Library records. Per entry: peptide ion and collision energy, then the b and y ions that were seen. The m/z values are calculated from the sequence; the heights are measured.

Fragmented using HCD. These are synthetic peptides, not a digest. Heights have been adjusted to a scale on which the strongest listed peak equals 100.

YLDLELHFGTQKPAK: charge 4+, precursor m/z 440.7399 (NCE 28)
147.113 10 y1
218.150 6 y2
277.155 16 b2
315.203 31 y3
336.706 1 y6(2+)
338.522 2 y9(3+)
365.216 4 y7(2+)
376.217 4 y10(3+)
392.182 6 b3
419.231 2 y11(3+)
438.751 10 y8(2+)
443.298 7 y4
456.926 18 y12(3+)
495.268 38 y13(3+)
507.280 45 y9(2+)
532.963 12 y14(3+)
563.822 44 y10(2+)
571.356 4 y5
628.343 100 y11(2+)
672.404 3 y6
684.885 51 y12(2+)
729.425 16 y7
742.399 53 y13(2+)
876.494 18 y8
1013.553 2 y9

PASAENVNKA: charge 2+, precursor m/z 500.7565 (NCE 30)
169.097 90 b2
218.150 33 y2
256.129 24 b3
327.166 25 b4
332.193 25 y3
456.209 25 b5
545.304 16 y5
570.252 24 b6
669.320 39 b7
674.347 25 y6
745.384 24 y7
783.363 19 b8
832.416 100 y8
903.453 76 y9

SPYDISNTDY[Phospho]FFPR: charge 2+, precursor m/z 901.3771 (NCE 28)
175.119 5 y1
185.092 22 b2
272.172 27 y2
348.155 15 b3
419.240 10 y3
463.182 84 b4
566.309 9 y4
576.266 27 b5
663.298 6 b6
777.341 3 b7
809.338 19 y5
857.861 8 y13(2+)
878.389 2 b8
924.365 15 y6
993.416 2 b9
1025.413 22 y7
1139.456 29 y8
1226.488 100 y9
1339.572 23 y10
1454.599 23 y11
1617.662 9 y12

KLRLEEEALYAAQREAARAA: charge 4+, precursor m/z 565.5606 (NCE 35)
161.092 5 y2
242.186 2 b2
315.174 1 y9(3+)
317.193 1 y3
320.711 2 b5(2+)
385.232 5 b6(2+)
393.207 3 y11(3+)
436.738 3 y8(2+)
449.753 11 b7(2+)
459.267 2 y5
463.258 2 b12(3+)
472.257 23 y9(2+)
485.272 20 b8(2+)
507.776 60 y10(2+)
541.814 6 b9(2+)
588.310 3 y6
589.307 100 y11(2+)
623.346 8 b10(2+)
640.414 2 b5
645.849 42 y12(2+)
658.864 2 b11(2+)
673.352 7 y18(3+)
681.368 27 y13(2+)
711.047 19 y19(3+)
745.889 8 y14(2+)
810.410 3 y15(2+)
898.499 4 b7
943.507 2 y9
969.536 6 b8
1082.620 2 b9

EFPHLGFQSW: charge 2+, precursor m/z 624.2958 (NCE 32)
205.097 100 y1
277.118 9 b2
292.129 80 y2
511.230 16 b4
681.336 13 b6
828.404 21 b7
956.462 24 b8
971.473 24 y8
1043.495 16 b9

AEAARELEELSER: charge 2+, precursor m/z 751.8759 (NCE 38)
175.119 100 y1
201.087 77 b2
272.124 42 b3
304.162 6 y2
343.161 5 b4
391.194 17 y3
499.262 12 b5
504.278 46 y4
616.318 10 y10(2+)
628.305 10 b6
633.320 36 y5
651.836 75 y11(2+)
741.389 4 b7
762.363 35 y6
870.432 38 b8
875.447 46 y7
999.474 72 b9
1004.490 54 y8
1112.558 17 b10
1199.590 10 b11
1328.633 19 b12

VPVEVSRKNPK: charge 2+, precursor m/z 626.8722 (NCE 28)
147.113 2 y1
197.128 13 b2
244.166 26 y2
296.197 3 b3
358.208 5 y3
414.756 2 y7(2+)
425.239 7 b4
448.272 2 b8(2+)
479.277 4 y8(2+)
486.303 1 y4
505.293 6 b9(2+)
524.308 2 b5
528.812 6 y9(2+)
553.819 4 b10(2+)
577.338 100 y10(2+)
729.437 6 y6
828.505 8 y7
895.536 6 b8
957.548 11 y8
1009.579 21 b9
1056.616 14 y9
1153.669 3 y10

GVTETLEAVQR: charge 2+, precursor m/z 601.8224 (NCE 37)
157.097 21 b2
175.119 19 y1
258.145 13 b3
303.178 14 y2
387.187 1 b4
402.246 15 y3
473.283 53 y4
488.235 2 b5
602.326 80 y5
715.410 61 y6
816.457 100 y7
945.500 35 y8
1028.526 6 b10
1046.548 37 y9